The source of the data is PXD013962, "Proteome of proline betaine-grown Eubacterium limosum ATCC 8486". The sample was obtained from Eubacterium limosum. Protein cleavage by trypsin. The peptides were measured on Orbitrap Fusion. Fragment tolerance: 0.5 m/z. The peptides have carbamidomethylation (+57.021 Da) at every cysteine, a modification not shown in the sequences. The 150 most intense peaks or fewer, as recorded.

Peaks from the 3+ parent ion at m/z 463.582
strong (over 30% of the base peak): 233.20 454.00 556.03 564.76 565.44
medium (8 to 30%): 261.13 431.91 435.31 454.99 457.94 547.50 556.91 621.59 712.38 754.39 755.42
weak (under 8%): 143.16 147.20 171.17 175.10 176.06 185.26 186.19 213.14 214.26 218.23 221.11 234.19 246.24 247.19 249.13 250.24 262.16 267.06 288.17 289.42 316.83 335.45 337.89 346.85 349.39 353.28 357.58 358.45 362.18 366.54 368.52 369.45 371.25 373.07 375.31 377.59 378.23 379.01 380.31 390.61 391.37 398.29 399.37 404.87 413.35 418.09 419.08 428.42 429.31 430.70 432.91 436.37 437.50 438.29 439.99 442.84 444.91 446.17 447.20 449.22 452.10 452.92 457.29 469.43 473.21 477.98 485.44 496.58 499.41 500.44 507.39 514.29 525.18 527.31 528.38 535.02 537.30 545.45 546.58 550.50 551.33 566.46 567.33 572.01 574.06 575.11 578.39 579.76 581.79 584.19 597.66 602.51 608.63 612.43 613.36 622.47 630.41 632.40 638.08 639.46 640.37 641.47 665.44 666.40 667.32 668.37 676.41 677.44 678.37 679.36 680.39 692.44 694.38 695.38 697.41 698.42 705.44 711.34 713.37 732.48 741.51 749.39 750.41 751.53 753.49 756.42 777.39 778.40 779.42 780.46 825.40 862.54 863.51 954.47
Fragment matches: y9²⁺ at 564.76, y9-H2O²⁺ at 556.03, a2 at 233.20, y10²⁺ at 621.59, b2 at 261.13, y3 at 435.31, precursor-H2O³⁺ at 457.94, y7²⁺ at 431.91, y6 at 749.39, b4 at 527.31, y2 at 288.17, y3 iso1 at 436.37, y6 iso1 at 750.41, y7 at 862.54, y1 at 175.10, y5 at 692.44, b5 at 640.37, y7 iso1 at 863.51, a3 at 362.18, b6 at 697.41, b4 iso1 at 528.38, b5 iso1 at 641.47
Candidates, best first: {"FIEHIGQEFLR": "99%"}
PTMs: none
Formula: C65H97N17O17
Theoretical neutral mass: 1387.7248 Da
Matched intensity: 40%
Precursor neutral mass: 1387.724 Da
Stretches of unproven order: E3-H4, Q7-E8